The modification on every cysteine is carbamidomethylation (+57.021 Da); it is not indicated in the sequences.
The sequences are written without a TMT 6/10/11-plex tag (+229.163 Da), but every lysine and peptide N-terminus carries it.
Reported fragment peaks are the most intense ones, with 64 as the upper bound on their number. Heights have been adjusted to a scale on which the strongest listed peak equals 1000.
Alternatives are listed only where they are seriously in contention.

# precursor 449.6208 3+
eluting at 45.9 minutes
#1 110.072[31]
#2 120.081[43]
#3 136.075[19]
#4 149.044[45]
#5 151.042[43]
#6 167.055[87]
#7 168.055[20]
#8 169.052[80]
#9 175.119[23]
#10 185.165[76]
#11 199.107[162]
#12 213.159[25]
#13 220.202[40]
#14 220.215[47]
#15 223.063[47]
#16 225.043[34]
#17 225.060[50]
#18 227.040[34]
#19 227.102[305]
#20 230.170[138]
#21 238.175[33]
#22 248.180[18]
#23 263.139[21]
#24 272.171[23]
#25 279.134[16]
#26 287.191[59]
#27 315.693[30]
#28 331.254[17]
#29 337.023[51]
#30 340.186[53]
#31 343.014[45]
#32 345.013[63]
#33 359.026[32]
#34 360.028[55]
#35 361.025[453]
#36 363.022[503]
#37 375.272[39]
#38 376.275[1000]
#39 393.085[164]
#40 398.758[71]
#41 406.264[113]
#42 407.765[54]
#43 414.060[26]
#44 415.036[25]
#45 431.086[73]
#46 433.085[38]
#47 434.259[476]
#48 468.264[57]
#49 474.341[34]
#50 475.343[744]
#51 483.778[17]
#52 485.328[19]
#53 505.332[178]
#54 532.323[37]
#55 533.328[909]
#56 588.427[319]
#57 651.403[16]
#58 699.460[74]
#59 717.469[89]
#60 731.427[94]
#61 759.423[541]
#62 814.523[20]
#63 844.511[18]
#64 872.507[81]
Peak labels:
y1 +K	376.275
y2 +V	475.343
y2^2	238.175
y3 +L	588.427
y4 +E	717.469
y5 +P	814.523
y5^2	407.765
b1 +G	287.191
b2 +F	434.259
b3 +V	533.328
b5 +PE	759.423
b6 +L	872.507
y4-H2O	699.460
y5-H2O^2	398.758
a2	406.264
a3	505.332
a5	731.427
a6	844.511
int. LV-CO	185.165
int. PE-CO	199.107
int. LV	213.159
int. PE	227.102
int. PEL	340.186
Imm-F	120.081
whole tag	230.170
First choice: GFVPELVK (0.99)
Modifications: only the fixed ones
Formula: C59[13C]8H109N11[15N]2O15
Precursor error: +2.3 ppm
Share of listed intensity explained: 70%
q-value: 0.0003

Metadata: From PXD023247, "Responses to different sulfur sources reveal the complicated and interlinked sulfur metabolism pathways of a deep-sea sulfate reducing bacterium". The sample under study is from Oceanidesulfovibrio marinus. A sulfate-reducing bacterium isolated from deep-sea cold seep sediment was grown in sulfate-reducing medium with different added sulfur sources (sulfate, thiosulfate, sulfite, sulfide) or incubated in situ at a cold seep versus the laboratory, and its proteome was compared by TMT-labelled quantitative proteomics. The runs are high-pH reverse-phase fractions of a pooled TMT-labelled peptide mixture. Conditions of this sample: run type: fraction series; strain: CS1; material: cells. Digestion was done with trypsin. Acquired on Q Exactive Plus with HCD.